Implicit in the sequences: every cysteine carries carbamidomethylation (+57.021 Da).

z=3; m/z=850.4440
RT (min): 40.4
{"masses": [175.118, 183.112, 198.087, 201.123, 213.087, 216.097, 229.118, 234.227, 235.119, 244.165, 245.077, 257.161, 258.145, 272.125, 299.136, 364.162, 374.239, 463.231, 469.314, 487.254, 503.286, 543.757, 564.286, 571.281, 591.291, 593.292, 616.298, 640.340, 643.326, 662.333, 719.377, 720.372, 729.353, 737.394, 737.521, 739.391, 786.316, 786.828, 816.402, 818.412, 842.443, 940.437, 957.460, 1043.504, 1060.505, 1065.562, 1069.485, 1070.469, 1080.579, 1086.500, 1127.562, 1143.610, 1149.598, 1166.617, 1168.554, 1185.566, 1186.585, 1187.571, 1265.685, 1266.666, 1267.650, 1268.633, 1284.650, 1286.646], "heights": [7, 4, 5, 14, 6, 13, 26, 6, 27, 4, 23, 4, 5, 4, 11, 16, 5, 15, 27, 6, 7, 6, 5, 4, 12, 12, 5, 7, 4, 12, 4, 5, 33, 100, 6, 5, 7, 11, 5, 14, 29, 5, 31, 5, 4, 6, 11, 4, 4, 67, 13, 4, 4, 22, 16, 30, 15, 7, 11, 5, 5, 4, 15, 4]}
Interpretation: [Carbamyl]-RIEESAIDEVVVTNTIPHEVQK (0.99)
Elemental formula: C109H181N31O39
Calculated monoisotopic mass: 2548.3133 Da
Error: -1.2 ppm
Explained intensity: 73%
Cleavages seen: 13 of 21
Residues the ladder does not order: R1-E4, S5-A6, N14-I16, V20-K22
Annotated peaks:
mz,ion
183.112,int. VT-H2O
198.087,int. TN-H2O
201.123,int. VT
216.097,int. TN
229.118,int. ID
235.119,int. PH
245.077,int. DE
257.161,y2-H2O+
258.145,y2-NH3+
364.162,int. PHE
374.239,y3+
463.231,int. PHEV
503.286,y4+
543.757,b9++
571.281,b4+
591.291,int. PHEVQ
593.292,b10++
640.340,y5+
719.377,y6-H2O+
720.372,y6-NH3+
729.353,b6+
737.394,y6+
842.443,b7+
940.437,b8-NH3+
957.460,b8+
1065.562,y9+
1069.485,b9-NH3+
1086.500,b9+
1149.598,y10-NH3+
1166.617,y10+
1168.554,b10-NH3+
1185.566,b10+
1265.685,y11+
1284.650,b11+

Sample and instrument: The origin of the sample is Homo sapiens. Conditions of this sample: material: lung tissue; clinical group: adjacent non-tumor lung; method: label-free LC-MS/MS, Q Exactive, basic reversed-phase fractionation; fraction: bRPLC fraction 11. Digestion was done with trypsin. Fragmentation method: HCD.